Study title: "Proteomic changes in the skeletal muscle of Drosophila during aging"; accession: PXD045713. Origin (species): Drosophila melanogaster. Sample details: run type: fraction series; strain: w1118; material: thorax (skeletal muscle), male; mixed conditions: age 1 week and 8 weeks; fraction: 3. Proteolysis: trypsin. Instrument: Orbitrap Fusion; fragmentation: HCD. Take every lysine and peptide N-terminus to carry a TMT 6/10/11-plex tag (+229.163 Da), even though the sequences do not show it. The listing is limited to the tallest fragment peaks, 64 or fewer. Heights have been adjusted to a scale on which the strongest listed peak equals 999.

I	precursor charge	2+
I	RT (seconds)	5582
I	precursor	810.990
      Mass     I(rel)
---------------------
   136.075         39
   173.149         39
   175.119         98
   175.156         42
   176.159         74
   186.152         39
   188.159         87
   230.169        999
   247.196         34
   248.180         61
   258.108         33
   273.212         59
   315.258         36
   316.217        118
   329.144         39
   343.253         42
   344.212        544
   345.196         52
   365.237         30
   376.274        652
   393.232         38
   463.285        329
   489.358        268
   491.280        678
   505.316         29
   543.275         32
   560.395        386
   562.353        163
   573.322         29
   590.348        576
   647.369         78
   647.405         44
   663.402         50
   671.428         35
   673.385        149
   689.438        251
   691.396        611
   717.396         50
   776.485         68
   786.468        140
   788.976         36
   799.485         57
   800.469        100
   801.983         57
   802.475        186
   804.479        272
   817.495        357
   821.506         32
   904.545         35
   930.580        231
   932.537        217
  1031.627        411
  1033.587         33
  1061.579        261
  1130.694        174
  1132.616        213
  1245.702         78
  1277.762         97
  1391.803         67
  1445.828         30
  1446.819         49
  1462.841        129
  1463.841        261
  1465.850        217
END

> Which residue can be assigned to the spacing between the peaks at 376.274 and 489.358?
Difference 113.084, in line with leucine or isoleucine (L/I) (residue mass 113.084).

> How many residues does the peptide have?
The peptide is 10 residues long.

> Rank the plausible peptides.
{"NFVTIQEALK": 0.99}

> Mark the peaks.
230.17  intact tag
258.11  int(QE)
316.22  a1+
329.14  int(QEA)
344.21  b1+
376.27  y1+
463.29  a2+
489.36  y2+
491.28  b2+
560.40  y3+
562.35  a3+
573.32  b3-NH3+
590.35  b3+
663.40  a4+
671.43  y4-H2O+
673.39  b4-H2O+
689.44  y4+
691.40  b4+
776.49  a5+
786.47  b5-H2O+
799.49  y5-H2O+
800.47  y5-NH3+
801.98  p-H2O++
802.48  p-NH3++
804.48  b5+
817.50  y5+
904.55  a6+
930.58  y6+
932.54  b6+
1031.63  y7+
1033.59  a7+
1061.58  b7+
1130.69  y8+
1132.62  b8+
1245.70  b9+
1277.76  y9+

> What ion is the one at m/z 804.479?
The annotation at m/z 804.479 is b5+, which stands for the first 5 residues (NFVTI), charge 1+.

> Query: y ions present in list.
y1, y2, y3, y4, y5, y6, y7, y8 and y9.

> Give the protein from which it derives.
Cysteine--tRNA ligase, cytoplasmic (CysRS, Q7KN90), residues 405 to 414.

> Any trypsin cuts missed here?
The peptide contains none.